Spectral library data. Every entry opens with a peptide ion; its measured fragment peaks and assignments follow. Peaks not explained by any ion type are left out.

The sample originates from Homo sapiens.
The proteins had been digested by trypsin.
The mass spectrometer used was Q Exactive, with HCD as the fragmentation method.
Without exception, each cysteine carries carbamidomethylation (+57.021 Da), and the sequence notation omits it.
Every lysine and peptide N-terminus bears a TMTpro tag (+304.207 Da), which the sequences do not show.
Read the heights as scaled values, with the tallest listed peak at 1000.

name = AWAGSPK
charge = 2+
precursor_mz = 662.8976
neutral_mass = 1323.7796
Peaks
  548.373 = 1000 <y2>
  376.252 = 751 <b1>
  305.214 = 352 <cleaved tag>
  562.331 = 323 <b2>
  348.257 = 281 <a1>
  777.422 = 264 <b5>
  451.320 = 260 <y1>
  633.368 = 244 <b3>
  692.427 = 225 <y4>
  690.390 = 200 <b4>
  763.463 = 195 <y5>
  749.427 = 142 <a5>
  534.336 = 137 <a2>
  949.544 = 128 <y6>
  635.406 = 98 <y3>
  159.092 = 79 <W immonium>
  759.411 = 53 <b5-18>
  674.417 = 51 <y4-18>
P(correct): 99%